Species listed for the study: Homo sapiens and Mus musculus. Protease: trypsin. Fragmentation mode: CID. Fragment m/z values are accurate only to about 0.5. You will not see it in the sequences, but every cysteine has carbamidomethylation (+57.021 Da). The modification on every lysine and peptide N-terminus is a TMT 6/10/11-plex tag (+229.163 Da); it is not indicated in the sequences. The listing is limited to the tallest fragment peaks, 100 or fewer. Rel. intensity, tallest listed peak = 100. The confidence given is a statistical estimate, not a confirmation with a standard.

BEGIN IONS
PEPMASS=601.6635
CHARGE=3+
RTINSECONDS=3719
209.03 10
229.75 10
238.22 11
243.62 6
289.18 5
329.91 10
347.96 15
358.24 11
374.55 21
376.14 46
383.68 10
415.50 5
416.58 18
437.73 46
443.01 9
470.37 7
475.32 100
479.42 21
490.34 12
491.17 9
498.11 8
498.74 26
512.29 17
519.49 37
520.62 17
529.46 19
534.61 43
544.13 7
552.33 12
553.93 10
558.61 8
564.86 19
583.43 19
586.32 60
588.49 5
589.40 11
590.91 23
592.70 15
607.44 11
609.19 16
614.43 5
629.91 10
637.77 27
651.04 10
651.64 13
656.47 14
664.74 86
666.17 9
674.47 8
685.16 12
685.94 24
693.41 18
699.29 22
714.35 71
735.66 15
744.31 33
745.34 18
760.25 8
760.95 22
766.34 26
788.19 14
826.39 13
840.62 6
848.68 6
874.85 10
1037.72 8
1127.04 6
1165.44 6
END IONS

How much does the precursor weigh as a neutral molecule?
The calculation (m/z − 1.00728) × 3 returns 1801.969 Da.

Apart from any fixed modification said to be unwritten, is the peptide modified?
No, none to report.

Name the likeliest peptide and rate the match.
SSPEMLYQYVK 0.99

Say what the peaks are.
y(2)++ 238.22
a(1) 289.18
y(1)-H2O 358.24
y(1) 376.14
y(4)++ 383.68
b(6)++ 437.73
y(2) 475.32
b(7)++ 519.49
b(8)++ 583.43
y(8)++ 651.64
b(9)++ 664.74
b(10)++ 714.35
y(10)++ 744.31
y(4) 766.34
b(8) 1165.44

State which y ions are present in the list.
y1, y2, y4, y8 and y10.

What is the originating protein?
RNA polymerase II-associated protein 3 (Rpap3, Q9D706, Mus musculus), residues 556 to 566.